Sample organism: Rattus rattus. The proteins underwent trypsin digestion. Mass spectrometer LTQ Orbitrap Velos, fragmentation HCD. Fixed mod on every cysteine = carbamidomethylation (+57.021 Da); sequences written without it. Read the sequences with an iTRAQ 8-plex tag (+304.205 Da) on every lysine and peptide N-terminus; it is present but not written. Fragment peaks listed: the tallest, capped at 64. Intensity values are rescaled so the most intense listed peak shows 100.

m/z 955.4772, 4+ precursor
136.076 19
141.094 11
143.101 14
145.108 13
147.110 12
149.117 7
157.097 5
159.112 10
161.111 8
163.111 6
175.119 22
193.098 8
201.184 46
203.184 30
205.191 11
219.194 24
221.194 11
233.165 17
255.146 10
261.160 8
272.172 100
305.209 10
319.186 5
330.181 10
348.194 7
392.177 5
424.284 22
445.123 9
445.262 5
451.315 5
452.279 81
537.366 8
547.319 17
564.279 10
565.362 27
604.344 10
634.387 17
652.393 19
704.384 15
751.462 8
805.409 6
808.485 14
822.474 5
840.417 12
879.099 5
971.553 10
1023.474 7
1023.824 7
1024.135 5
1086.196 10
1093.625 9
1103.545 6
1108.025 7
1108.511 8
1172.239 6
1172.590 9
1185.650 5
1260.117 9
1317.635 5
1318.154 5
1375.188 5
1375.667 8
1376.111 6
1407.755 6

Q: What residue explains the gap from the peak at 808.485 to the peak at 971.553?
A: Gap: 163.068 | Match: tyrosine (Y) | Residue mass: 163.063

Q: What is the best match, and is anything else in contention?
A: FISVGYVDDTQFVRYDSDAENPKYEPR
Posterior probability: 0.99
Runners-up: n/a

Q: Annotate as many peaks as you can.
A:
175.12: y1+
272.17: y2+
564.28: y4+
1093.63: y6+
547.32: y6++
604.34: y7++
1407.76: y9+
704.38: y9++
805.41: y11++
1260.12: y18++
840.42: y18+++
1317.64: y19++
1023.47: y23+++
452.28: b1+
565.36: b2+
652.39: b3+
751.46: b4+
808.49: b5+
971.55: b6+
1185.65: b8+
255.15: y2-NH3+
634.39: b3-H2O+
424.28: a1+
537.37: a2+
157.10: internal VG
822.47: internal PKYE
136.08: immonium Y
305.21: whole tag
1023.82: y23+++ iso1
1318.15: y19++ iso1

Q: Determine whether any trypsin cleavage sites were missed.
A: The chain stayed uncut after R14 and K23, which makes 2.